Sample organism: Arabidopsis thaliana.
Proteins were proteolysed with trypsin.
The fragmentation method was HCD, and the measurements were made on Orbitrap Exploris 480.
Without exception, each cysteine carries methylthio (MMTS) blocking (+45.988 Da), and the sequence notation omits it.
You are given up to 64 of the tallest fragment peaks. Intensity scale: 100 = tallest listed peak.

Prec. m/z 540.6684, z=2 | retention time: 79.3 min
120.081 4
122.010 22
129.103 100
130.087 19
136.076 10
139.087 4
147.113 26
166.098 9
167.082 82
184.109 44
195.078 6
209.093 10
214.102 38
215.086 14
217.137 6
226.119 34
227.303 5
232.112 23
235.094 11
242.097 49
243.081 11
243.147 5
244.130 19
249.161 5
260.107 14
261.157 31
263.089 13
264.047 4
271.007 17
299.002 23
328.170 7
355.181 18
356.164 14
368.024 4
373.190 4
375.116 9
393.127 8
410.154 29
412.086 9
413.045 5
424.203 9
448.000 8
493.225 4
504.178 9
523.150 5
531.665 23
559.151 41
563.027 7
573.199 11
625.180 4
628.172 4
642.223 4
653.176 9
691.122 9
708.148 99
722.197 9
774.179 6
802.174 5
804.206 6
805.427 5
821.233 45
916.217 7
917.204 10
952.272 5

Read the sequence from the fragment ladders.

The neutral mass is 1079.322 Da for the 2+ precursor at m/z 540.6684.

y series, reading in from the C-terminus, initial value water plus a proton (19.018):
y1 147.113: +128.095 = K
y2 261.157: +114.044 = N
y3 410.154: +148.997 = C(+45.99)
y4 559.151: +148.997 = C(+45.99)
y5 708.148: +148.997 = C(+45.99)
y6 821.233: +113.085 = L/I
y7 952.272: +131.039 = M
Whole peptide (MH+) minus the last y ion: 128.06 = Q

b ions read from the N-terminal end; the starting point is a proton (1.007):
b2 260.107: +259.100 = possibly M + Q (order not shown)
b3 373.190: +113.083 = L/I

The spectrum matches QMICCCNK, whose calculated mass is 1079.322 Da. Note that the steps do not separate L from I.

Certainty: 0.99
Assigned peaks:
* 147.113 = y1
* 261.157 = y2
* 410.154 = y3
* 559.151 = y4
* 708.148 = y5
* 821.233 = y6
* 952.272 = y7
* 260.107 = b2
* 373.190 = b3
* 129.103 = y1-18
* 130.087 = y1-17
* 243.147 = y2-18
* 244.130 = y2-17
* 393.127 = y3-17
* 691.122 = y5-17
* 804.206 = y6-17
* 242.097 = b2-18
* 243.081 = b2-17
* 355.181 = b3-18
* 356.164 = b3-17
* 504.178 = b4-18
* 653.176 = b5-18
* 802.174 = b6-18
* 916.217 = b7-18
* 917.204 = b7-17
* 232.112 = a2
* 531.665 = p-18^2
* 235.094 = int(IC-28)
* 263.089 = int(IC)
* 264.047 = int(CN)
* 271.007 = int(CC-28)
* 299.002 = int(CC)
* 412.086 = int(ICC)
* 413.045 = int(CCN)
* 448.000 = int(CCC)